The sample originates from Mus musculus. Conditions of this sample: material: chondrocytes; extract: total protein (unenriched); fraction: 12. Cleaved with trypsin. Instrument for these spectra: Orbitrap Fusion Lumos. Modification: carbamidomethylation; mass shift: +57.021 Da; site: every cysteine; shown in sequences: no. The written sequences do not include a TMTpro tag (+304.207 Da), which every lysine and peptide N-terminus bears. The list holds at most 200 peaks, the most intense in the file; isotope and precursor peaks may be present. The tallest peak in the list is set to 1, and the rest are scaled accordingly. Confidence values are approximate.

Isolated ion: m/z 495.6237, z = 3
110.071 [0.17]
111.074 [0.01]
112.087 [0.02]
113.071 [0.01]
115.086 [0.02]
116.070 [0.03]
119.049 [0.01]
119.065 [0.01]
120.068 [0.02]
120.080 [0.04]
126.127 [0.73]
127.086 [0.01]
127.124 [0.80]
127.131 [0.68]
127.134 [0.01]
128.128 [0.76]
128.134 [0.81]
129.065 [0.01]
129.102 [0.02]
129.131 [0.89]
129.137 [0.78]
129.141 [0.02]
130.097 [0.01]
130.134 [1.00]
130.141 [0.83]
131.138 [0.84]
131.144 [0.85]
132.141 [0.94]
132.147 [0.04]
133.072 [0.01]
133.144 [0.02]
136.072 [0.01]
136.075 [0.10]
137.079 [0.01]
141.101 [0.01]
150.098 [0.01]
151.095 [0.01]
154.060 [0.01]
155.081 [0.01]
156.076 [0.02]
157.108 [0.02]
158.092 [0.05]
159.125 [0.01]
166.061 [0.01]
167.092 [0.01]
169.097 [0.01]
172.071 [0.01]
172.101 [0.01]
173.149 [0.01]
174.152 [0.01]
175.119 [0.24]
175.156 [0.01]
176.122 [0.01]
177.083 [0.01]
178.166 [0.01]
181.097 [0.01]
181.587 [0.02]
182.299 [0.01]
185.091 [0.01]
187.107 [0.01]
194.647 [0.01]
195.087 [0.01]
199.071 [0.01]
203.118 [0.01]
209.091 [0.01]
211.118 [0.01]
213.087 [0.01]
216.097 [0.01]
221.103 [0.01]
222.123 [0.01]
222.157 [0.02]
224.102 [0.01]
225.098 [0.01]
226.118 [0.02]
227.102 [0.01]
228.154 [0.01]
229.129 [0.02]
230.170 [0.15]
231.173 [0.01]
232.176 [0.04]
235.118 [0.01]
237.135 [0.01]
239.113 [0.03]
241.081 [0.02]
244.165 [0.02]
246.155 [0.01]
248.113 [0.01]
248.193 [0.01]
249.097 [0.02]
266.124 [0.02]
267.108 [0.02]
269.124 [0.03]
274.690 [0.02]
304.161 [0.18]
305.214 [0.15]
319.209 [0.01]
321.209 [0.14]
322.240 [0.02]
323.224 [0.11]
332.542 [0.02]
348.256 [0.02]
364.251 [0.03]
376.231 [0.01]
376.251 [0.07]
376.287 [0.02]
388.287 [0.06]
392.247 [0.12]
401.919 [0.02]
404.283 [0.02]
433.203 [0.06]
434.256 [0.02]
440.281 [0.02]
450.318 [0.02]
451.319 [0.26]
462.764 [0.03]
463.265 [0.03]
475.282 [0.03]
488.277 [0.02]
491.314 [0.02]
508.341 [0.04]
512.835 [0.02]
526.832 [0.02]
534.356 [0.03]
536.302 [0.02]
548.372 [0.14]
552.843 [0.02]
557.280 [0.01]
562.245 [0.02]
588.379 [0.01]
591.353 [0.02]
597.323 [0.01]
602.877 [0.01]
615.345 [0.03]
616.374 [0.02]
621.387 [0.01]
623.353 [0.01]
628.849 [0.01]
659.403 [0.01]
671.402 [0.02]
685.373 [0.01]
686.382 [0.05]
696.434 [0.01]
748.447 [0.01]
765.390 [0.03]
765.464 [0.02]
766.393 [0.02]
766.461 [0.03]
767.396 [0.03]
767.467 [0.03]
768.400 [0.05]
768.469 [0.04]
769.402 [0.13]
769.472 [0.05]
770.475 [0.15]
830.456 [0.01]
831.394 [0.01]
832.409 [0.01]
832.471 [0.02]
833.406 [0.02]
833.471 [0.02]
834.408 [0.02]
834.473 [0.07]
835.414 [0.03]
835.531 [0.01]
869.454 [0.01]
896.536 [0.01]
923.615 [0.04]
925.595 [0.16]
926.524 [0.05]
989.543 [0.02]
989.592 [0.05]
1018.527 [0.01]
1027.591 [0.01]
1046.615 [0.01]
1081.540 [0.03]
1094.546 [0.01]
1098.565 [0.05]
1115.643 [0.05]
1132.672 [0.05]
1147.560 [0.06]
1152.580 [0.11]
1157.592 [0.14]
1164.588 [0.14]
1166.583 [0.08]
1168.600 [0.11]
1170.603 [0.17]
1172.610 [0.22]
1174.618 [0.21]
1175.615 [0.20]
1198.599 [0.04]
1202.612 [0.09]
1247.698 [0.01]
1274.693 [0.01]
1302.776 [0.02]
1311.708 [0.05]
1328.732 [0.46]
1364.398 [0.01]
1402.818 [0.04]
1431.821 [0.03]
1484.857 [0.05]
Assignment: SVKEEER
Reliability: highly likely, 90%
Modified residues: only the fixed ones
Mass error: +0.1 ppm
Bonds covered: 6 of 6
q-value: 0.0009
Protein match: G patch domain-containing protein 11 (Gpatch11, Q3UFS4)
Protein's organism: Mus musculus
Precursor neutral mass: 1483.849 Da
Peak assignments: y1 at 175.119, y2 at 304.161, y3 at 433.203, y4 at 562.245, b1 at 392.247, b2 at 491.314, b3 at 923.615, b4²⁺ at 526.832, b5²⁺ at 591.353, y1-H2O at 157.108, y1-NH3 at 158.092, a1 at 364.251, precursor at 1484.857, imm(R-NH3) at 112.087, whole tag at 305.214, reporter at 126.127, reporter at 127.124, reporter at 127.131, reporter at 127.134, reporter at 128.128, reporter at 128.134, reporter at 129.131, reporter at 129.137, reporter at 129.141, reporter at 130.134, reporter at 130.141, reporter at 131.138, reporter at 131.144, reporter at 132.141, reporter at 132.147, reporter at 133.144, y1 13C at 176.122